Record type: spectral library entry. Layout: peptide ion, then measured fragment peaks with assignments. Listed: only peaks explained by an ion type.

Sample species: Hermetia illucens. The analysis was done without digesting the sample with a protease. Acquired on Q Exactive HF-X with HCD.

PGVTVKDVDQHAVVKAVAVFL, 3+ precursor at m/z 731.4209
m/z 155.0817; intensity 550; ann b2 | m/z 171.1129; intensity 317; ann internal-AV | m/z 219.1495; intensity 192; ann internal-VF-CO | m/z 226.1546; intensity 165; ann a3 | m/z 228.1720; intensity 57; ann internal-VK
m/z 242.1501; intensity 140; ann internal-AVA | m/z 247.1449; intensity 116; ann internal-VF | m/z 254.1503; intensity 389; ann b3 | m/z 279.1704; intensity 999; ann y2 | m/z 327.2029; intensity 92; ann a4
m/z 337.1894; intensity 303; ann b4-H2O | m/z 341.2197; intensity 95; ann internal-AVAV | m/z 355.1981; intensity 234; ann b4 | m/z 370.2462; intensity 134; ann internal-KAVA | m/z 426.2708; intensity 88; ann a5
m/z 436.2582; intensity 224; ann b5-H2O | m/z 454.2677; intensity 172; ann b5 | m/z 580.2912; intensity 65; ann b11-NH3++ | m/z 588.8047; intensity 285; ann b11++ | m/z 624.3233; intensity 521; ann b12++
m/z 673.8565; intensity 492; ann b13++ | m/z 679.3778; intensity 98; ann b7-H2O | m/z 697.3912; intensity 129; ann b7 | m/z 714.3928; intensity 124; ann b14-H2O++ | m/z 723.3947; intensity 381; ann b14++
m/z 787.4359; intensity 156; ann b15++ | m/z 796.4609; intensity 96; ann b8 | m/z 813.9514; intensity 201; ann b16-H2O++ | m/z 822.9601; intensity 297; ann b16++ | m/z 861.4794; intensity 56; ann y16-NH3++
m/z 872.4969; intensity 203; ann b17++ | m/z 894.4659; intensity 64; ann b9-NH3 | m/z 908.0137; intensity 246; ann b18++ | m/z 908.5139; intensity 311; ann b18++ isotope | m/z 911.4844; intensity 471; ann b9
m/z 957.5483; intensity 167; ann b19++ | m/z 1039.5428; intensity 197; ann b10 | m/z 1176.6051; intensity 66; ann b11 | m/z 1247.6340; intensity 87; ann b12 | m/z 1346.7140; intensity 113; ann b13
m/z 1445.7772; intensity 130; ann b14
Certainty: 99%